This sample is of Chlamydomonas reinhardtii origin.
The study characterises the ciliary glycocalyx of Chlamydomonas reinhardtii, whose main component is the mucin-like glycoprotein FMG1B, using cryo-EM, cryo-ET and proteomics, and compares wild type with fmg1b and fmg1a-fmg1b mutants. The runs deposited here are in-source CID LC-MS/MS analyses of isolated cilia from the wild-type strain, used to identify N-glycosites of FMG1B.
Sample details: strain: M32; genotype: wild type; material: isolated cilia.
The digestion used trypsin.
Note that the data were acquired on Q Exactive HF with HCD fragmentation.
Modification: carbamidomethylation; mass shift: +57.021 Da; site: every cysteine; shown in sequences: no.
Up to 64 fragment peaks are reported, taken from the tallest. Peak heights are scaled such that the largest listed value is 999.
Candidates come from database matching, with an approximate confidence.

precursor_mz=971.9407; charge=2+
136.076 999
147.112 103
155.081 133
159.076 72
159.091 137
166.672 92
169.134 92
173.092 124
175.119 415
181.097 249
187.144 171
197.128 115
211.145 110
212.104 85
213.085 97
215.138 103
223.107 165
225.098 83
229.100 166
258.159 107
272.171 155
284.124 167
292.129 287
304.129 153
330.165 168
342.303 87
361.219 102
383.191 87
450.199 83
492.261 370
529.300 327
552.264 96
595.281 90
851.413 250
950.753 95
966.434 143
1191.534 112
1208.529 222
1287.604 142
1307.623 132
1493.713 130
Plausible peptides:
#1 ASYQWVNQDMLDMVSR | 0.99
Chemical formula: C83H127N23O27S2
Monoisotopic mass: 1941.8713 Da
Mass error: -2.3 ppm
Share of listed intensity explained: 51%
Bonds covered: 9 of 15
Observed mass: 1941.867 Da
Order taken from the database: A1-S2, Y3-Q4, N7-Q8, M10-D12, V14-S15
Explained peaks:
136.076 imm. Y
159.076 b2
159.091 imm. W
175.119 y1
292.129 int YQ
304.129 b3-H2O
361.219 y3
450.199 b4
492.261 y4
851.413 y7
966.434 y8
1191.534 y10-NH3
1208.529 y10
1307.623 y11
1493.713 y12